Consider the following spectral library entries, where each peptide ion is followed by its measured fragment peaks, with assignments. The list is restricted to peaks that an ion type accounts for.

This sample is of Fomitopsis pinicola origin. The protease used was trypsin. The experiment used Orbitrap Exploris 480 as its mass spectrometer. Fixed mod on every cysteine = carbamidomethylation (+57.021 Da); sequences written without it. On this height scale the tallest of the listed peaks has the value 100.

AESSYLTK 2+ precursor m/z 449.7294
129.102 | 35 <y1-H2O>
130.087 | 16 <y1-NH3>
136.076 | 39 <imm Y>
147.113 | 31 <y1>
173.092 | 100 <a2>
201.088 | 28 <b2>
248.160 | 34 <y2>
361.244 | 16 <y3>
524.308 | 9 <y4>
611.337 | 9 <y5>
698.375 | 49 <y6>
827.406 | 8 <y7>
Confidence in the match: 99%

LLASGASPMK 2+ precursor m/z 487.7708
129.102 | 56 <y1-H2O>
130.085 | 22 <y1-NH3>
147.113 | 39 <y1>
199.180 | 100 <a2>
227.176 | 37 <b2>
375.206 | 52 <y3>
590.298 | 24 <y6>
677.328 | 36 <y7>
748.367 | 70 <y8>
Confidence in the match: 99%

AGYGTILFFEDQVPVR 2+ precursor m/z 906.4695
120.081 | 21 <imm F>
136.076 | 72 <imm Y>
175.120 | 30 <y1>
371.241 | 43 <y3>
432.187 | 29 <b5-H2O>
545.270 | 23 <b6-H2O>
598.368 | 22 <y5>
842.440 | 21 <y7>
989.497 | 52 <y8>
1136.570 | 88 <y9>
1249.655 | 100 <y10>
1362.748 | 23 <y11>
Confidence in the match: 99%

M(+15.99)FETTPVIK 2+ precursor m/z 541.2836
120.081 | 28 <imm F>
129.102 | 49 <y1-H2O>
130.087 | 44 <y1-NH3>
147.113 | 71 <y1>
169.134 | 12 <PV-CO internal>
197.130 | 21 <PV internal>
231.114 | 20 <b2-CH4SO>
260.198 | 55 <y2>
267.117 | 100 <a2>
295.112 | 35 <b2>
298.175 | 9 <TPV internal>
310.212 | 12 <PVI internal>
360.156 | 26 <b3-CH4SO>
424.154 | 26 <b3>
456.319 | 87 <y4>
509.285 | 68 <precursor-CH4SO^2>
557.364 | 23 <y5>
658.417 | 57 <y6>
758.375 | 21 <b7-CH4SO>
769.448 | 14 <y7-H2O>
787.458 | 78 <y7>
934.535 | 32 <y8>
Confidence in the match: 99%

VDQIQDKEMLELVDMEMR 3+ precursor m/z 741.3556
175.120 | 55 <y1>
306.154 | 38 <y2>
343.160 | 44 <b3>
566.243 | 54 <y4>
681.273 | 96 <y5>
780.344 | 100 <y6>
893.420 | 58 <y7>
1022.446 | 38 <y8>
1087.519 | 31 <b9>
Confidence in the match: 99%